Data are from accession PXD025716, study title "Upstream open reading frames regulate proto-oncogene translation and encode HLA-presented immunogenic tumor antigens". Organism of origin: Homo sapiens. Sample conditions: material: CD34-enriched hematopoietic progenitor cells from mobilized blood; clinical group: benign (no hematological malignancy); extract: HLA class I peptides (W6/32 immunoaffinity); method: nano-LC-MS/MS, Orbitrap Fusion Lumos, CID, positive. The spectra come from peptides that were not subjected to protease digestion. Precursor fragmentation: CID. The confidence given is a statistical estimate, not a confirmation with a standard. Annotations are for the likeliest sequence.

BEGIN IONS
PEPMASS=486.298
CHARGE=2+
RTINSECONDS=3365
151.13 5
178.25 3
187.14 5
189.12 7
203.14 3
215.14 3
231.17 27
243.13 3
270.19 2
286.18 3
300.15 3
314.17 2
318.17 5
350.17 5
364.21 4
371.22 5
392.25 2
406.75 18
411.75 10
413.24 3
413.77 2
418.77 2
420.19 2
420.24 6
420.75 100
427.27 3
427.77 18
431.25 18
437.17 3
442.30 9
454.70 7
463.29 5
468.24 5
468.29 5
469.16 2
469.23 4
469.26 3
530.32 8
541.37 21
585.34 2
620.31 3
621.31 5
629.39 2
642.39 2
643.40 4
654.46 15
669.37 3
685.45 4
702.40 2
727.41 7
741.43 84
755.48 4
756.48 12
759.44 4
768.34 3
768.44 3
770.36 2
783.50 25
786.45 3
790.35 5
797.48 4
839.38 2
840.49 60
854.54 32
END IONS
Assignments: 420.75 b8++ | 741.43 b7+ | 840.49 b8+ | 231.17 y2+ | 411.75 b8-H2O++ | 371.22 b7++ | 702.40 y7+ | 585.34 b5+ | 270.19 b2+
Likeliest peptide: LRISDGVVL 70% / LRTAVAEVL 20%
Different peptides fit this precursor.
Precursor neutral mass: 970.581 Da